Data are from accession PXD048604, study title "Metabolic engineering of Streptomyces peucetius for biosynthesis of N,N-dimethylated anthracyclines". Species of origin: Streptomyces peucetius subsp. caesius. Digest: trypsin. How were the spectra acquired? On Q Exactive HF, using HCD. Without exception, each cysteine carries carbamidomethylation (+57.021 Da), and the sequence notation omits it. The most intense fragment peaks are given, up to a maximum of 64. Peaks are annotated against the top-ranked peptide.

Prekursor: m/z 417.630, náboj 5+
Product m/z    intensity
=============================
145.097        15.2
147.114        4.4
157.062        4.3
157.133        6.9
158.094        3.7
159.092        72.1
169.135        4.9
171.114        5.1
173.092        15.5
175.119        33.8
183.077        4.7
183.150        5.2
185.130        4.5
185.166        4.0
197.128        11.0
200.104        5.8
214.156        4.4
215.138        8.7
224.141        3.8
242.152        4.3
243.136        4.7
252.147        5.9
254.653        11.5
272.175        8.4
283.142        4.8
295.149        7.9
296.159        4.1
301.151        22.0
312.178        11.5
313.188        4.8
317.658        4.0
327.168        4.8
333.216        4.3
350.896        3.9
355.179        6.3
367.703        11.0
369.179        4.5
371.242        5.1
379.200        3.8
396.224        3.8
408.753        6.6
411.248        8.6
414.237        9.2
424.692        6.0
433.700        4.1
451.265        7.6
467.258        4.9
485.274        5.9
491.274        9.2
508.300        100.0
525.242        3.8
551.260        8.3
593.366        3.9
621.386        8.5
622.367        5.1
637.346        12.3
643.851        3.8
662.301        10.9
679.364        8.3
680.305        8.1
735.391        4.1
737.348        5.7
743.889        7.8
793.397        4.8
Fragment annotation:
y1	175.12
y2	312.18
y3	411.25
y4	508.30
y4^2+	254.65
y5	621.39
y10^2+	643.85
y11^2+	679.36
y12^2+	743.89
b2	173.09
b3	301.15
b4	414.24
b5	485.27
b17^3+	637.35
y1-17	158.09
y2-17	295.15
y4-17	491.27
b3-18	283.14
b4-18	396.22
b5-18	467.26
a2	145.10
int(LA-28)	157.13
int(PV-28)	169.14
int(LA)	185.13
int(PV)	197.13
int(AQ)	200.10
int(QL-28)	214.16
int(LE-28)	215.14
int(QL)	242.15
int(LE)	243.14
int(AQL)	313.19
immonium W	159.09
Hits:
1. TAQLALEAADRHWIPVHR | 0.99
Formula: C93H146N30O25 | Calculated mass: 2083.1075 Da | Backbone bonds with an ion: 12 of 17 | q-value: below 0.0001 | From protein: 2,3-bisphosphoglycerate-dependent phosphoglycerate mutase (gpmA, A0ABY6I7I8) | Location: 68-85 | Species: Streptomyces peucetius | Neutral mass: 2083.114 Da | Residues whose order the peaks leave open: T1-A2, A9-W13